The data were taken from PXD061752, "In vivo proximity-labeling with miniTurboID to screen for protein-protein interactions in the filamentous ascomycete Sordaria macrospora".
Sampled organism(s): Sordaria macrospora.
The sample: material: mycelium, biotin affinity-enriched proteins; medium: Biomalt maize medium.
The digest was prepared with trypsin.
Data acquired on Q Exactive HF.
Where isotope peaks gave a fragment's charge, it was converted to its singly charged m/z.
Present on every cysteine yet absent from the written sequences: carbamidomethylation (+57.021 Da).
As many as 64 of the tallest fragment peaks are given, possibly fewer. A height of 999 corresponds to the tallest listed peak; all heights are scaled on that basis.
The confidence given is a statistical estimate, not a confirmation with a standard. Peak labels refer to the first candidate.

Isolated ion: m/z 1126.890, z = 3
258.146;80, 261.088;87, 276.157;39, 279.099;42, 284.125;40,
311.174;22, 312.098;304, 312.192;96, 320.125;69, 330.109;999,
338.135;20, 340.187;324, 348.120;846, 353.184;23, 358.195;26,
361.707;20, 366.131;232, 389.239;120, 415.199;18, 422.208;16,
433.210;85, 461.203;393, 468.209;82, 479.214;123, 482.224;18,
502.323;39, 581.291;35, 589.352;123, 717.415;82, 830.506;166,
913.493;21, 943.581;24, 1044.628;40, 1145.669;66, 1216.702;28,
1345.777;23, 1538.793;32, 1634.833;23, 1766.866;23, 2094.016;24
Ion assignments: 276.157 -> y2; 389.239 -> y3; 502.323 -> y4; 589.352 -> y5; 717.415 -> y6; 830.506 -> y7; 943.581 -> y8; 1044.628 -> y9; 1145.669 -> y10; 1216.702 -> y11; 1345.777 -> y12; 1634.833 -> y15; 279.099 -> b2; 366.131 -> b3; 479.214 -> b4; 258.146 -> y2-H2O; 261.088 -> b2-H2O; 348.120 -> b3-H2O; 461.203 -> b4-H2O; 338.135 -> a3; 284.125 -> int. PAD; 340.187 -> int. IPE; 353.184 -> int. PSPA; 468.209 -> int. PSPAD; 581.291 -> int. PSPADL
Call: [+27.9949]-YSSIPEIPSPADLSQMDSSEATTLLQSLLEK (confidence 0.85); something else (confidence 0.15)
Modified residues: formylation on the N-terminus
Elemental formula: C146H236N34O55S
Monoisotopic mass: 3377.6436 Da
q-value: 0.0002
Source protein: BCAS2 protein (SMACR_03234, A0A8S8ZWN6)
Organism: Sordaria macrospora
Observed mass: 3377.648 Da
Residues the ladder does not order: Y1-S2, P5-M16, D17-S19, E30-K31